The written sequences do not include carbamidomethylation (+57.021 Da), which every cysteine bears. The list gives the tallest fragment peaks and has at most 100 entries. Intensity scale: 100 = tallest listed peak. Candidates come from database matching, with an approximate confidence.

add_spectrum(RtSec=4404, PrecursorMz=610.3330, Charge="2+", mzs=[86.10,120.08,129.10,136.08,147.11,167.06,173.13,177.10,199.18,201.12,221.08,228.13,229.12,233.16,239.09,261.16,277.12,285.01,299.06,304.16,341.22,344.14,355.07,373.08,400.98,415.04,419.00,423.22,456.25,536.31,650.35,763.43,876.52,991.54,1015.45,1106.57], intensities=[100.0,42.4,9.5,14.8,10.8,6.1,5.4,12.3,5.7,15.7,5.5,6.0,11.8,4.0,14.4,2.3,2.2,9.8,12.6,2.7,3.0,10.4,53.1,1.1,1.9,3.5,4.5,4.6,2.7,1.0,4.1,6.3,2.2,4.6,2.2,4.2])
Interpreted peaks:
- L/I immonium, 86.10
- F immonium, 120.08
- y1-18, 129.10
- y1, 147.11
- a2, 201.12
- internal-LN, 228.13
- b2, 229.12
- internal-FL-28, 233.16
- internal-FL, 261.16
- internal-EF, 277.12
- internal-ILN, 341.22
- b3, 344.14
- internal-DILN, 456.25
- y4, 536.31
- y5, 650.35
- y6, 763.43
- y7, 876.52
- y8, 991.54
- y9, 1106.57
Candidate sequences:
1. IDDILNEFLK | 99%
Mods: none
Calculated monoisotopic mass: 1218.6496 Da
Intensity explained: 60%
Cleavages seen: 7 of 9

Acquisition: The protease here was trypsin. Acquired on Q Exactive HF.